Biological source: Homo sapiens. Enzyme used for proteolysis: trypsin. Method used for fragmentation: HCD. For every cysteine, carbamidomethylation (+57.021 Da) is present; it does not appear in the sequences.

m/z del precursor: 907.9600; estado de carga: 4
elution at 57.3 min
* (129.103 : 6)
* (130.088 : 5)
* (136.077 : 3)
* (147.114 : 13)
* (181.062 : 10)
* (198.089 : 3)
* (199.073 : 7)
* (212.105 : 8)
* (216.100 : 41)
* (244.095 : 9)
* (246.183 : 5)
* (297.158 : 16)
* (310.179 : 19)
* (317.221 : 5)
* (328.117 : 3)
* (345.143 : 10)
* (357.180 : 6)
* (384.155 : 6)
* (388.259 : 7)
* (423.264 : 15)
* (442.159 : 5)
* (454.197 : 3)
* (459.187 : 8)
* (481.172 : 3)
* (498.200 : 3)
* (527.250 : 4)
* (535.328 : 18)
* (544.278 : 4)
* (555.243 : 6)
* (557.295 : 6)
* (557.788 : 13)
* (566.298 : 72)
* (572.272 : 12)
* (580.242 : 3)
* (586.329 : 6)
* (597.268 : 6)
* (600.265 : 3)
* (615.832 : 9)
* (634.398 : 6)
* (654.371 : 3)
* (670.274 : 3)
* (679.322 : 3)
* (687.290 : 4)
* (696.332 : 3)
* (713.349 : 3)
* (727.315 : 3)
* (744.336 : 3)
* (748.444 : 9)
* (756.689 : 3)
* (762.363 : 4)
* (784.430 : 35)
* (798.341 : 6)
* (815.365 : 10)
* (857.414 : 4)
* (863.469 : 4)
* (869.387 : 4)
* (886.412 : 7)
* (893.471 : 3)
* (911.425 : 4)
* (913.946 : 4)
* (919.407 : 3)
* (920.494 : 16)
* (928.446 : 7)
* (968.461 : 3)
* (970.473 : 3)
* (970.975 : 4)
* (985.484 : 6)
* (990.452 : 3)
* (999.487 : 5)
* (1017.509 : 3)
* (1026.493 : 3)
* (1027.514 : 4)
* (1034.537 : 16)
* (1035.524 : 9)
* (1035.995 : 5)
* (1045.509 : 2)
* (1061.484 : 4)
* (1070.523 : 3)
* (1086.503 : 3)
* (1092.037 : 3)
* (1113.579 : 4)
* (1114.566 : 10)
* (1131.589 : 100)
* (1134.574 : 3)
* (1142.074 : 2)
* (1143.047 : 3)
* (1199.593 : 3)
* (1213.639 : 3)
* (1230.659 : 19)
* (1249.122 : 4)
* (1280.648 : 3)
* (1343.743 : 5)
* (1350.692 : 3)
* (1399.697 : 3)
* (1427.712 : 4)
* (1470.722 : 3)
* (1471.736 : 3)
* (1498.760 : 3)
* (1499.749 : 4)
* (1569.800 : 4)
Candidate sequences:
1. [+43.0058]-DSPDELPVYVGINEAKKNCIIVPNGDNVFAAVK (confidence 0.90)
PTMs: carbamylation on the N-terminus
Chemical formula: C160H254N42O52S
Calculated mass: 3627.8243 Da
Matched intensity: 55%
Backbone bonds with an ion: 13 of 32
Stretches of unproven order: D1-I20
Ions assigned:
129.103 y1-H2O
130.088 y1-NH3
136.077 imm Y
147.114 y1
212.105 internal PN
216.100 internal NE-CO
244.095 internal NE
246.183 y2
317.221 y3
357.180 internal INE
384.155 internal PNGD
388.259 y4
498.200 internal PNGDN
535.328 y5
557.295 y11-H2O^2
557.788 y11-NH3^2
566.298 y11^2
597.268 internal PNGDNV
615.832 y12^2
634.398 y6
748.444 y7
863.469 y8
920.494 y9
1017.509 y10-NH3
1034.537 y10
1113.579 y11-H2O
1114.566 y11-NH3
1131.589 y11
1213.639 y12-NH3
1230.659 y12
1343.743 y13